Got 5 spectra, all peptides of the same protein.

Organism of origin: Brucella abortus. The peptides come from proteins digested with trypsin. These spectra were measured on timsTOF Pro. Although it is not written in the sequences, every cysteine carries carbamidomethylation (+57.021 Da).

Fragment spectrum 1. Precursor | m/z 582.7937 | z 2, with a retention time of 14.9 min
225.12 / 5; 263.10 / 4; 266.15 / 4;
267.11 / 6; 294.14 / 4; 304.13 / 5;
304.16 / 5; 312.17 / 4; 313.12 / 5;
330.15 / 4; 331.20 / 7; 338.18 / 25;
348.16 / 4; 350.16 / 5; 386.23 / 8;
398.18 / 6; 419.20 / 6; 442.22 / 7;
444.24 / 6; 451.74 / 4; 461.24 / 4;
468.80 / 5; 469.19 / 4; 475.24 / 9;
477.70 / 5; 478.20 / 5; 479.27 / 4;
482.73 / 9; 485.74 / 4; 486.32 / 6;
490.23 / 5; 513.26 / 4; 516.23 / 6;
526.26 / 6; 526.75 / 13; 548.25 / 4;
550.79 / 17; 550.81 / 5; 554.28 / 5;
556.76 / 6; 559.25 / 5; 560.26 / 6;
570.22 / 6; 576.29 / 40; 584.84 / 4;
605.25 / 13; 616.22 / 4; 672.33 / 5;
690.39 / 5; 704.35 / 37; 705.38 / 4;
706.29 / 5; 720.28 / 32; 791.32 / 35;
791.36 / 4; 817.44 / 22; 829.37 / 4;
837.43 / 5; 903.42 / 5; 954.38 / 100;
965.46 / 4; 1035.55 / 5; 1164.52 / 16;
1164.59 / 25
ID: LSM(+15.99)LQTHYR
P(correct): 99%
Matched peaks:
225.12 / 5 ?; 263.10 / 4 ?; 266.15 / 4 ?;
267.11 / 6 ?; 294.14 / 4 ?; 304.13 / 5 ?;
304.16 / 5 ?; 312.17 / 4 ?; 313.12 / 5 ?;
330.15 / 4 b3-H2O; 331.20 / 7 ?; 338.18 / 25 y2;
348.16 / 4 b3; 350.16 / 5 ?; 386.23 / 8 ?;
398.18 / 6 ?; 419.20 / 6 ?; 442.22 / 7 ?;
444.24 / 6 ?; 451.74 / 4 ?; 461.24 / 4 b4;
468.80 / 5 ?; 469.19 / 4 ?; 475.24 / 9 y3;
477.70 / 5 ?; 478.20 / 5 ?; 479.27 / 4 ?;
482.73 / 9 y7++; 485.74 / 4 ?; 486.32 / 6 ?;
490.23 / 5 internal M(+15.99)LQT; 513.26 / 4 ?; 516.23 / 6 ?;
526.26 / 6 y8++; 526.75 / 13 ?; 548.25 / 4 ?;
550.79 / 17 ?; 550.81 / 5 ?; 554.28 / 5 ?;
556.76 / 6 ?; 559.25 / 5 ?; 560.26 / 6 ?;
570.22 / 6 ?; 576.29 / 40 y4; 584.84 / 4 ?;
605.25 / 13 ?; 616.22 / 4 ?; 672.33 / 5 b6-H2O;
690.39 / 5 ?; 704.35 / 37 y5; 705.38 / 4 ?;
706.29 / 5 ?; 720.28 / 32 ?; 791.32 / 35 ?;
791.36 / 4 ?; 817.44 / 22 y6; 829.37 / 4 ?;
837.43 / 5 ?; 903.42 / 5 ?; 954.38 / 100 ?;
965.46 / 4 ?; 1035.55 / 5 ?; 1164.52 / 16 ?;
1164.59 / 25 precursor

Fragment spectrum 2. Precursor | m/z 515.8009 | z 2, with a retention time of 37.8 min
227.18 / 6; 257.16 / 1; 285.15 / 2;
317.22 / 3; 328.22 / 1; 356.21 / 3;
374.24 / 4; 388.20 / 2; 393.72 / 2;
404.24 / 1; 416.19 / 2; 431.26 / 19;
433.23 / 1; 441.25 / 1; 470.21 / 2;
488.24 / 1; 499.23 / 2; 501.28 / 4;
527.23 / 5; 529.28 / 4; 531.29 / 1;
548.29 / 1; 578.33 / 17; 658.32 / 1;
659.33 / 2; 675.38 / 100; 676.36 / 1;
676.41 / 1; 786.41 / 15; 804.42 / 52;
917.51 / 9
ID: LLEPFGGGLK
P(correct): 99%
Matched peaks:
227.18 / 6 b2; 257.16 / 1 ?; 285.15 / 2 internal GGGL;
317.22 / 3 y3; 328.22 / 1 a3; 356.21 / 3 b3;
374.24 / 4 y4; 388.20 / 2 ?; 393.72 / 2 ?;
404.24 / 1 ?; 416.19 / 2 internal PFGGG; 431.26 / 19 y5;
433.23 / 1 ?; 441.25 / 1 ?; 470.21 / 2 ?;
488.24 / 1 ?; 499.23 / 2 ?; 501.28 / 4 ?;
527.23 / 5 ?; 529.28 / 4 internal PFGGGL; 531.29 / 1 ?;
548.29 / 1 ?; 578.33 / 17 y6; 658.32 / 1 ?;
659.33 / 2 ?; 675.38 / 100 y7; 676.36 / 1 ?;
676.41 / 1 ?; 786.41 / 15 y8-H2O; 804.42 / 52 y8;
917.51 / 9 y9

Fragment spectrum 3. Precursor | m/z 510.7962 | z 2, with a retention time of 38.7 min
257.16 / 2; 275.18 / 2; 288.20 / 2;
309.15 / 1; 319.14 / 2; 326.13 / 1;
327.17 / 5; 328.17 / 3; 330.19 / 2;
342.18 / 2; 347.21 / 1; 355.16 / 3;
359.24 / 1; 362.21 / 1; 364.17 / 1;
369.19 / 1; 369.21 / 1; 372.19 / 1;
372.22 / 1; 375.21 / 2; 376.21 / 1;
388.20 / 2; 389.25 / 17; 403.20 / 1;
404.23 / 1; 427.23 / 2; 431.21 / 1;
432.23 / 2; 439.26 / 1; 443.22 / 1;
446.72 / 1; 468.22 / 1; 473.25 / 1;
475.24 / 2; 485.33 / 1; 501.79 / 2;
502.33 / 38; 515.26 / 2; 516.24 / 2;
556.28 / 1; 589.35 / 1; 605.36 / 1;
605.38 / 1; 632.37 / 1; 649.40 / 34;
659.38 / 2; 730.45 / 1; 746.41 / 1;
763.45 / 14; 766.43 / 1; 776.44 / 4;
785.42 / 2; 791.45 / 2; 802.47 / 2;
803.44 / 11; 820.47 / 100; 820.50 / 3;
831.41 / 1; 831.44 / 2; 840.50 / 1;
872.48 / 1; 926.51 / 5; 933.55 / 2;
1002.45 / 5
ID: SLGNFITIR
P(correct): 99%
Matched peaks:
257.16 / 2 ?; 275.18 / 2 ?; 288.20 / 2 y2;
309.15 / 1 ?; 319.14 / 2 internal GNF; 326.13 / 1 ?;
327.17 / 5 ?; 328.17 / 3 ?; 330.19 / 2 ?;
342.18 / 2 ?; 347.21 / 1 ?; 355.16 / 3 b4-NH3;
359.24 / 1 ?; 362.21 / 1 internal FIT; 364.17 / 1 ?;
369.19 / 1 ?; 369.21 / 1 ?; 372.19 / 1 b4;
372.22 / 1 y3-NH3; 375.21 / 2 ?; 376.21 / 1 ?;
388.20 / 2 ?; 389.25 / 17 y3; 403.20 / 1 ?;
404.23 / 1 ?; 427.23 / 2 ?; 431.21 / 1 ?;
432.23 / 2 internal LGNF; 439.26 / 1 ?; 443.22 / 1 ?;
446.72 / 1 ?; 468.22 / 1 ?; 473.25 / 1 ?;
475.24 / 2 ?; 485.33 / 1 ?; 501.79 / 2 precursor-H2O++;
502.33 / 38 y4; 515.26 / 2 ?; 516.24 / 2 ?;
556.28 / 1 ?; 589.35 / 1 ?; 605.36 / 1 ?;
605.38 / 1 ?; 632.37 / 1 y5-NH3; 649.40 / 34 y5;
659.38 / 2 ?; 730.45 / 1 ?; 746.41 / 1 ?;
763.45 / 14 y6; 766.43 / 1 ?; 776.44 / 4 ?;
785.42 / 2 ?; 791.45 / 2 ?; 802.47 / 2 y7-H2O;
803.44 / 11 y7-NH3; 820.47 / 100 y7; 820.50 / 3 ?;
831.41 / 1 ?; 831.44 / 2 ?; 840.50 / 1 ?;
872.48 / 1 ?; 926.51 / 5 ?; 933.55 / 2 y8;
1002.45 / 5 ?

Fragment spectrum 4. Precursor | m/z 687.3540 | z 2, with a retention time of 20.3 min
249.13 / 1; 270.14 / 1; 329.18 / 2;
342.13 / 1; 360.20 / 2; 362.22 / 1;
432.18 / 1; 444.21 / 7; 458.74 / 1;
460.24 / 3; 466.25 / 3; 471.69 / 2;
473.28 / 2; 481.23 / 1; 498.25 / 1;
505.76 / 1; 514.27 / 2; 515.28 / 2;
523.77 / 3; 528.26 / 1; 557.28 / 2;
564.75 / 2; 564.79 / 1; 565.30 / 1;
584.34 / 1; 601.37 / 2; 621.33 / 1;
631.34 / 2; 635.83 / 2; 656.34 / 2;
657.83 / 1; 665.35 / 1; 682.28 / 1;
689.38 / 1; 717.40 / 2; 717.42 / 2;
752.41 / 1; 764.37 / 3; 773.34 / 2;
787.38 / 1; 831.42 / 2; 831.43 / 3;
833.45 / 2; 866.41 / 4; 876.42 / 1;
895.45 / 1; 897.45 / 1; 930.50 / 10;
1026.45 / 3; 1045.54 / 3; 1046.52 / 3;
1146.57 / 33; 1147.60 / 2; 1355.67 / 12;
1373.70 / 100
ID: NITDVDDKINAR
P(correct): 99%
Matched peaks:
249.13 / 1 ?; 270.14 / 1 ?; 329.18 / 2 b3;
342.13 / 1 ?; 360.20 / 2 y3; 362.22 / 1 ?;
432.18 / 1 ?; 444.21 / 7 b4; 458.74 / 1 ?;
460.24 / 3 ?; 466.25 / 3 ?; 471.69 / 2 ?;
473.28 / 2 y4; 481.23 / 1 ?; 498.25 / 1 ?;
505.76 / 1 ?; 514.27 / 2 y9-H2O++; 515.28 / 2 ?;
523.77 / 3 ?; 528.26 / 1 ?; 557.28 / 2 ?;
564.75 / 2 ?; 564.79 / 1 b10++; 565.30 / 1 b10++ isotope;
584.34 / 1 y5-NH3; 601.37 / 2 y5; 621.33 / 1 y11-H2O++;
631.34 / 2 ?; 635.83 / 2 ?; 656.34 / 2 ?;
657.83 / 1 ?; 665.35 / 1 ?; 682.28 / 1 ?;
689.38 / 1 ?; 717.40 / 2 ?; 717.42 / 2 ?;
752.41 / 1 ?; 764.37 / 3 ?; 773.34 / 2 b7;
787.38 / 1 ?; 831.42 / 2 ?; 831.43 / 3 y7;
833.45 / 2 ?; 866.41 / 4 ?; 876.42 / 1 ?;
895.45 / 1 ?; 897.45 / 1 ?; 930.50 / 10 y8;
1026.45 / 3 ?; 1045.54 / 3 y9; 1046.52 / 3 ?;
1146.57 / 33 y10; 1147.60 / 2 ?; 1355.67 / 12 ?;
1373.70 / 100 precursor

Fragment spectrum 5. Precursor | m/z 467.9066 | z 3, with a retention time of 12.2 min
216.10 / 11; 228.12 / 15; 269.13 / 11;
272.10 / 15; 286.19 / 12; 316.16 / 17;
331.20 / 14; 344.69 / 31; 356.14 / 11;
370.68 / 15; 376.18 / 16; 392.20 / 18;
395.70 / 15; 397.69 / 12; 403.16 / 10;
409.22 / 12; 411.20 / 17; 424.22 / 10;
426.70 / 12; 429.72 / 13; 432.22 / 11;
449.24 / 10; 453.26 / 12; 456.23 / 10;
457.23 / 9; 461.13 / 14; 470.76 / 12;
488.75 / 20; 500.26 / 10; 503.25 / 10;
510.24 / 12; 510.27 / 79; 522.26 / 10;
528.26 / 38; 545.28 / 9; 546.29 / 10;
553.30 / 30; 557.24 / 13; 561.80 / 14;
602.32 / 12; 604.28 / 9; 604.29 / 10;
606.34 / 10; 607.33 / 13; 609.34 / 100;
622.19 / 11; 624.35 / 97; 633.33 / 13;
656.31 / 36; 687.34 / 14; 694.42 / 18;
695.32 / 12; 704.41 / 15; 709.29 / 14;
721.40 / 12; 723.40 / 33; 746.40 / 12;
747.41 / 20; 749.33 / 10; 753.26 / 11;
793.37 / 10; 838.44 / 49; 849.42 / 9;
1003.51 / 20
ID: HVYGAQHVTYAR
P(correct): 99%
Matched peaks:
216.10 / 11 ?; 228.12 / 15 ?; 269.13 / 11 ?;
272.10 / 15 ?; 286.19 / 12 ?; 316.16 / 17 ?;
331.20 / 14 ?; 344.69 / 31 ?; 356.14 / 11 ?;
370.68 / 15 ?; 376.18 / 16 ?; 392.20 / 18 ?;
395.70 / 15 ?; 397.69 / 12 ?; 403.16 / 10 ?;
409.22 / 12 y3; 411.20 / 17 ?; 424.22 / 10 ?;
426.70 / 12 ?; 429.72 / 13 ?; 432.22 / 11 ?;
449.24 / 10 ?; 453.26 / 12 ?; 456.23 / 10 ?;
457.23 / 9 ?; 461.13 / 14 ?; 470.76 / 12 ?;
488.75 / 20 ?; 500.26 / 10 a5; 503.25 / 10 ?;
510.24 / 12 b5-H2O; 510.27 / 79 y4; 522.26 / 10 ?;
528.26 / 38 b5; 545.28 / 9 ?; 546.29 / 10 ?;
553.30 / 30 ?; 557.24 / 13 ?; 561.80 / 14 ?;
602.32 / 12 ?; 604.28 / 9 ?; 604.29 / 10 ?;
606.34 / 10 ?; 607.33 / 13 ?; 609.34 / 100 y5;
622.19 / 11 ?; 624.35 / 97 ?; 633.33 / 13 ?;
656.31 / 36 ?; 687.34 / 14 ?; 694.42 / 18 ?;
695.32 / 12 ?; 704.41 / 15 ?; 709.29 / 14 ?;
721.40 / 12 ?; 723.40 / 33 ?; 746.40 / 12 y6;
747.41 / 20 ?; 749.33 / 10 ?; 753.26 / 11 ?;
793.37 / 10 b7; 838.44 / 49 ?; 849.42 / 9 ?;
1003.51 / 20 ?

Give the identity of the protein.
Cysteine--tRNA ligase (cysS, Q57E65).

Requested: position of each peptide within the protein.
HVYGAQHVTYAR (62-73), NITDVDDKINAR (74-85), LLEPFGGGLK (238-247), SLGNFITIR (306-314), LSMLQTHYR (343-351).

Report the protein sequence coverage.
Residues covered: 52; residues in the protein: 506; coverage: 10%.